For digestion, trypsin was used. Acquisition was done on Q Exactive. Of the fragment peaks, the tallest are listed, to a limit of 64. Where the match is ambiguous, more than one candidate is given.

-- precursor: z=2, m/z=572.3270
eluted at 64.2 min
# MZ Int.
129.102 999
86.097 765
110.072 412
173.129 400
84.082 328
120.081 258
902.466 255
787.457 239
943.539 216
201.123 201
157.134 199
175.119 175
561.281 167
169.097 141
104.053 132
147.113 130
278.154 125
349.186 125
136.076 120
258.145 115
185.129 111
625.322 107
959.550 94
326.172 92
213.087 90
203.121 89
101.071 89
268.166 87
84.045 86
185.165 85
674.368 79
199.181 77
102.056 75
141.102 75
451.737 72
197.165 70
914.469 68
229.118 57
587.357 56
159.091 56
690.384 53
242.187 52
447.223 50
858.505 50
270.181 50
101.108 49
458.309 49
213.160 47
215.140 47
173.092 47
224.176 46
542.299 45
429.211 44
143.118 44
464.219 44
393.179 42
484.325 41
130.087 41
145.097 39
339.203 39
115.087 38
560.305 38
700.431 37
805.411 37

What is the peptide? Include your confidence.
KLPDILADMK (99%)

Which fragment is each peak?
{"84.082": "imm K-17", "86.097": "imm L/I", "101.108": "a1", "104.053": "imm M", "129.102": "y1-18", "130.087": "y1-17", "147.113": "y1", "224.176": "b2-18", "242.187": "b2", "278.154": "y2", "326.172": "int(LPD)", "393.179": "y3", "451.737": "y8(2+)", "464.219": "y4", "625.322": "int(PDILAD)", "690.384": "y6", "805.411": "y7", "902.466": "y8"}

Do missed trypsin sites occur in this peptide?
1 missed: after K1.